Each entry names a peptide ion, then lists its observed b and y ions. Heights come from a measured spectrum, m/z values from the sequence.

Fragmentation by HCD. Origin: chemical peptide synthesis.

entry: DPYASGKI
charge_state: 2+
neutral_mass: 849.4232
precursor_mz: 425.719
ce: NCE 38
ions:
- [132.102, 326, "y1"]
- [213.087, 999, "b2"]
- [260.197, 759, "y2"]
- [317.218, 562, "y3"]
- [368.205, 61, "y7^2+"]
- [376.150, 364, "b3"]
- [404.250, 837, "y4"]
- [447.187, 101, "b4"]
- [475.287, 744, "y5"]
- [534.219, 17, "b5"]
- [591.241, 7, "b6"]
- [638.351, 360, "y6"]
- [735.404, 14, "y7"]

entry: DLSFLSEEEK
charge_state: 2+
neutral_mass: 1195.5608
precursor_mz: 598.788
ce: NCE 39
ions:
- [147.113, 533, "y1"]
- [229.118, 853, "b2"]
- [276.155, 438, "y2"]
- [316.150, 314, "b3"]
- [405.198, 353, "y3"]
- [463.219, 21, "b4"]
- [534.241, 244, "y4"]
- [621.273, 999, "y5"]
- [734.357, 732, "y6"]
- [881.425, 279, "y7"]
- [968.457, 521, "y8"]

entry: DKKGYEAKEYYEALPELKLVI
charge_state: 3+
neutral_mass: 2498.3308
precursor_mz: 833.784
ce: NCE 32
ions:
- [132.102, 127, "y1"]
- [231.170, 123, "y2"]
- [244.129, 223, "b2"]
- [344.254, 21, "y3"]
- [372.224, 85, "b3"]
- [406.268, 255, "y7^2+"]
- [429.246, 54, "b4"]
- [460.745, 49, "b8^2+"]
- [472.349, 134, "y4"]
- [525.267, 115, "b9^2+"]
- [585.433, 96, "y5"]
- [592.309, 67, "b5"]
- [606.798, 164, "b10^2+"]
- [688.330, 259, "b11^2+"]
- [714.476, 33, "y6"]
- [721.352, 127, "b6"]
- [752.851, 290, "b12^2+"]
- [788.370, 768, "b13^2+"]
- [790.435, 153, "y13^2+"]
- [792.389, 126, "b7"]
- [811.529, 719, "y7"]
- [844.912, 999, "b14^2+"]
- [893.438, 46, "b15^2+"]
- [920.484, 93, "b8"]
- [924.613, 79, "y8"]
- [957.960, 359, "b16^2+"]
- [995.650, 48, "y9"]
- [1014.502, 322, "b17^2+"]
- [1049.526, 45, "b9"]
- [1064.564, 50, "y18^2+"]
- [1078.549, 110, "b18^2+"]
- [1124.693, 34, "y10"]
- [1128.612, 33, "y19^2+"]
- [1135.091, 82, "b19^2+"]
- [1184.625, 57, "b20^2+"]
- [1212.589, 56, "b10"]

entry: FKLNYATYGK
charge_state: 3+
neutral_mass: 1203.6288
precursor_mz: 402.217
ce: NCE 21
ions:
- [147.113, 39, "y1"]
- [184.102, 10, "y3^2+"]
- [204.134, 218, "y2"]
- [234.626, 101, "y4^2+"]
- [270.145, 26, "y5^2+"]
- [276.171, 38, "b2"]
- [333.684, 58, "b5^2+"]
- [351.676, 23, "y6^2+"]
- [367.198, 281, "y3"]
- [369.203, 49, "b6^2+"]
- [465.240, 8, "y8^2+"]
- [468.245, 999, "y4"]
- [503.298, 113, "b4"]
- [529.287, 151, "y9^2+"]
- [539.282, 318, "y5"]
- [666.361, 278, "b5"]
- [702.346, 35, "y6"]
- [737.398, 41, "b6"]

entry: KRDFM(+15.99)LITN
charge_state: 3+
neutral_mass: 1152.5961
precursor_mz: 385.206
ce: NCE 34
ions:
- [133.061, 999, "y1"]
- [234.108, 107, "y2"]
- [274.153, 50, "b4^2+"]
- [285.203, 38, "b2"]
- [347.671, 230, "b5^2+"]
- [400.230, 81, "b3"]
- [404.213, 498, "b6^2+"]
- [547.299, 45, "b4"]
- [694.334, 351, "b5"]
- [807.418, 271, "b6"]

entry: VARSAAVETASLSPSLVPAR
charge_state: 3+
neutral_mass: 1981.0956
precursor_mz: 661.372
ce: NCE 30
ions:
- [171.113, 23, "b2"]
- [175.119, 53, "y1"]
- [246.156, 8, "y2"]
- [328.198, 15, "b7^2+"]
- [343.209, 238, "y3"]
- [370.227, 297, "y7^2+"]
- [392.719, 55, "b8^2+"]
- [413.743, 81, "y8^2+"]
- [414.246, 28, "b4"]
- [442.277, 106, "y4"]
- [443.243, 99, "b9^2+"]
- [478.762, 53, "b10^2+"]
- [485.283, 24, "b5"]
- [522.278, 66, "b11^2+"]
- [555.361, 87, "y5"]
- [556.320, 110, "b6"]
- [622.336, 81, "b13^2+"]
- [642.393, 151, "y6"]
- [655.389, 188, "b7"]
- [739.446, 999, "y7"]
- [784.431, 207, "b8"]
- [826.478, 549, "y8"]
- [885.479, 64, "b9"]
- [939.562, 96, "y9"]
- [956.516, 102, "b10"]
- [1043.548, 127, "b11"]
- [1097.631, 22, "y11"]
- [1156.632, 70, "b12"]
- [1198.679, 12, "y12"]
- [1243.664, 85, "b13"]